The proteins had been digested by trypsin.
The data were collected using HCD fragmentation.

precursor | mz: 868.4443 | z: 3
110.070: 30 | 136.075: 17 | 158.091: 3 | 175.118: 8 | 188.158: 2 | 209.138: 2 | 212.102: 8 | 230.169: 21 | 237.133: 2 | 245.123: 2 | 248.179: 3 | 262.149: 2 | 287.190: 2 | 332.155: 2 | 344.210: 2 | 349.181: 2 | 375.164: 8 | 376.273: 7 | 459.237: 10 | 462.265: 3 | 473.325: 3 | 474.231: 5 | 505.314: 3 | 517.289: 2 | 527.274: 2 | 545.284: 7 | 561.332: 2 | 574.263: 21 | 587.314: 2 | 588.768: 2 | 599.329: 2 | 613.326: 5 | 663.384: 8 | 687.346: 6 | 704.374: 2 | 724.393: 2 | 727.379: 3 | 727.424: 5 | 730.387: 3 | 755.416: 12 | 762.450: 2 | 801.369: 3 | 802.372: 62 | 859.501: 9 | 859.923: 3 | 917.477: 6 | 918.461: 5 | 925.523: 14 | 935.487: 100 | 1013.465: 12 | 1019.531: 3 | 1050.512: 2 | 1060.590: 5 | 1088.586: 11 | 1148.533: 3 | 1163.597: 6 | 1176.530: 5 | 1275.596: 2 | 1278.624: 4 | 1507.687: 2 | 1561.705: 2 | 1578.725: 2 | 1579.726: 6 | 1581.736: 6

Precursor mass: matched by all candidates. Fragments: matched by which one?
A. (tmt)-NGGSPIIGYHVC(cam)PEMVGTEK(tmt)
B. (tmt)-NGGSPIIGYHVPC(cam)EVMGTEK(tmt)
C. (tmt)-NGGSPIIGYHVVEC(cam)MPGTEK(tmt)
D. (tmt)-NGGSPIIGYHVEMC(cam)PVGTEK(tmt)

D fits best. Count the b and y ions that match: 10 for A, 9 for B, 9 for C and 13 for D.

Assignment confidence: 0.99
Interpreted peaks: imm(H) at 110.070, imm(Y) at 136.075, tag ion at 230.169, b1 at 344.210, y1 at 376.273, y2 at 505.314, a4 at 517.289, b4-H2O at 527.274, b4 at 545.284, b10++ at 613.326, y4 at 663.384, b12++ at 727.379, a6 at 727.424, b6 at 755.416, y5 at 762.450, y6 at 859.501, b8 at 925.523, y7 at 1019.531, a9 at 1060.590, b9 at 1088.586
Likely co-fragmented peptide: (tmt)-GGDDLDPNYVLSSR (2+), giving y1 at 175.118, y2 at 262.149, y3 at 349.181, b3 at 459.237, y4 at 462.265, y5 at 561.332, b4 at 574.263, b5 at 687.346, y6 at 724.393, b6 at 802.372, y8 at 935.487, b8 at 1013.465, y9 at 1050.512, y10 at 1163.597, b9 at 1176.530, b10 at 1275.596, y11 at 1278.624